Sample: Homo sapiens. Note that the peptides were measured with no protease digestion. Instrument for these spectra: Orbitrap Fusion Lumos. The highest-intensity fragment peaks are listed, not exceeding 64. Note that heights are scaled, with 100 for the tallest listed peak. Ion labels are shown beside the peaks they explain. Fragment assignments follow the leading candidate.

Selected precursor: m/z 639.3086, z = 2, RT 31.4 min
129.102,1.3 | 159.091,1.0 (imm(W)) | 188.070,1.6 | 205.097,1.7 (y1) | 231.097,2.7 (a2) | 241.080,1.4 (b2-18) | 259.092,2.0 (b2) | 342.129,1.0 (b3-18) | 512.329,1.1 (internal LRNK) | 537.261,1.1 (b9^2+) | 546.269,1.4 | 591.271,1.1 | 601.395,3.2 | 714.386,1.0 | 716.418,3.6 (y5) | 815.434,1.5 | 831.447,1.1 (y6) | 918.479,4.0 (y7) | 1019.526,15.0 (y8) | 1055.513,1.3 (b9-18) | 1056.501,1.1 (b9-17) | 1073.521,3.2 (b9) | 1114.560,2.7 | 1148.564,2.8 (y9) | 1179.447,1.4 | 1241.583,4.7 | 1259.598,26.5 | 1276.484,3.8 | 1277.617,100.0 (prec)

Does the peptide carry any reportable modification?
No reportable modification.

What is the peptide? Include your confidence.
* EETSDLRNKW: 99%

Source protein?
Piezo-type mechanosensitive ion channel component 2 (PIEZO2, Q9H5I5), residues 900 to 909.